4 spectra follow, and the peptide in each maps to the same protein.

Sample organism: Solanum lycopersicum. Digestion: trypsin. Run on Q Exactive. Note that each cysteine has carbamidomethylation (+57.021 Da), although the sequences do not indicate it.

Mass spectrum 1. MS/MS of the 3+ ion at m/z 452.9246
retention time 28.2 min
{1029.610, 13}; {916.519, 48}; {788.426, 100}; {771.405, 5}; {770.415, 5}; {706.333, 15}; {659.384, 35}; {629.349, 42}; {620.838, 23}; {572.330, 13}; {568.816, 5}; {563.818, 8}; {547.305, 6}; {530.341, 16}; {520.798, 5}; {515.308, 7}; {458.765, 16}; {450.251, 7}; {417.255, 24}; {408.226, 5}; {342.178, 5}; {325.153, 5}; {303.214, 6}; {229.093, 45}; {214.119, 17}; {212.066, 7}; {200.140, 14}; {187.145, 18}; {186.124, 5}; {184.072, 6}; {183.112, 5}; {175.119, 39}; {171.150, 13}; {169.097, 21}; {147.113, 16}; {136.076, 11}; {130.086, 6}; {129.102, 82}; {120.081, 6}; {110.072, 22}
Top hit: VNNLKEEINKR - 0.99
Ions assigned:
175.119 y1
186.124 a2
214.119 b2
229.093 int NN
303.214 y2
342.178 int NNL
417.255 y3
450.251 y7-NH3++
458.765 y7++
515.308 y8++
530.341 y4
563.818 y9-NH3++
572.330 y9++
620.838 y10-NH3++
629.349 y10++
659.384 y5
770.415 y6-H2O
771.405 y6-NH3
788.426 y6
916.519 y7
1029.610 y8

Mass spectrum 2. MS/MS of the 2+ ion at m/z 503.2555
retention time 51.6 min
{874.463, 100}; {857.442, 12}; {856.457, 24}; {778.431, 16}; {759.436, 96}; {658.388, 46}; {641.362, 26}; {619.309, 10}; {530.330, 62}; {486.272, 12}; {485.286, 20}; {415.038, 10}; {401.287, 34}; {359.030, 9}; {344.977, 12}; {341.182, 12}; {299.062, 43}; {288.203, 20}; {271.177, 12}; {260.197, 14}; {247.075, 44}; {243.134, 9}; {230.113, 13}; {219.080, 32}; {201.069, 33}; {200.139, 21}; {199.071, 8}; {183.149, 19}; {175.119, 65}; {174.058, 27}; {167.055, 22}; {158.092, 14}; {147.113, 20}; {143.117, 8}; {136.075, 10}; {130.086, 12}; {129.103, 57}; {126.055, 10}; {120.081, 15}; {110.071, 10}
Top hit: MDTQELLR - 0.99
Ions assigned:
158.092 y1-NH3
175.119 y1
219.080 a2
230.113 int TQ
243.134 int EL
247.075 b2
271.177 y2-NH3
288.203 y2
401.287 y3
530.330 y4
641.362 y5-NH3
658.388 y5
759.436 y6
856.457 y7-H2O
857.442 y7-NH3
874.463 y7

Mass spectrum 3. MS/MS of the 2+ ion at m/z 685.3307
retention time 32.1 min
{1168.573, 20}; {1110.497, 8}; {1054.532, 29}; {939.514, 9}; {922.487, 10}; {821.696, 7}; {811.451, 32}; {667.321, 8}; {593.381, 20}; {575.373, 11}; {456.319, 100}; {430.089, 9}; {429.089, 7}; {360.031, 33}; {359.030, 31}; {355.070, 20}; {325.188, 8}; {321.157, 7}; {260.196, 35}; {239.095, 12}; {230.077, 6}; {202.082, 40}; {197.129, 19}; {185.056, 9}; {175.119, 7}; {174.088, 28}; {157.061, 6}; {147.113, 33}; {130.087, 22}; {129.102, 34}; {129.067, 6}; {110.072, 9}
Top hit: NSNDQSMHPVLK - 0.99
Ions assigned:
110.072 imm. H
129.102 y1-H2O
130.087 y1-NH3
147.113 y1
174.088 a2
185.056 b2-NH3
197.129 int PV
202.082 b2
230.077 int ND
260.196 y2
456.319 y4
593.381 y5
811.451 y7
922.487 y8-NH3
939.514 y8
1054.532 y9
1168.573 y10

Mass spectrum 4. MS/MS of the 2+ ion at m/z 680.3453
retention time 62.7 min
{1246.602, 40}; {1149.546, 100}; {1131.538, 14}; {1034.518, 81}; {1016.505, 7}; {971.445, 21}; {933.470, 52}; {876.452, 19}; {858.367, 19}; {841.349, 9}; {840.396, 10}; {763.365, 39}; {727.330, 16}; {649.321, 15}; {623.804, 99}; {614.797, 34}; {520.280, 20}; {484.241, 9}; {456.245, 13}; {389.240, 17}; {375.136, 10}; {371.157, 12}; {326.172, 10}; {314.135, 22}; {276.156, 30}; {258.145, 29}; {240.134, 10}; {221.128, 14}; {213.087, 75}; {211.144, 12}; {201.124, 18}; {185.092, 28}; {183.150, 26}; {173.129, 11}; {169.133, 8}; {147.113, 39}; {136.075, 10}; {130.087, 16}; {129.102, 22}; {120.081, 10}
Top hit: IPDTGLNEMIEK - 0.99
Ions assigned:
129.102 y1-H2O
130.087 y1-NH3
147.113 y1
183.150 a2
185.092 int PD-CO
211.144 b2
213.087 int PD
258.145 y2-H2O
276.156 y2
314.135 int PDT
326.172 b3
371.157 int PDTG
375.136 int NEM
389.240 y3
456.245 a5
484.241 b5
520.280 y4
614.797 y11-H2O++
623.804 y11++
649.321 y5
763.365 y6
876.452 y7
933.470 y8
971.445 b9
1016.505 y9-H2O
1034.518 y9
1131.538 y10-H2O
1149.546 y10
1246.602 y11

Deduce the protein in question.
acetyl-CoA carboxytransferase (LOC101256513, A0A3Q7HZ02).

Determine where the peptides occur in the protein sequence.
MDTQELLR (390-397), IPDTGLNEMIEK (461-472), NSNDQSMHPVLK (506-517), VNNLKEEINKR (563-573).

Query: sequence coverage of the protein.
They account for 43 of the protein's 761 residues (6%).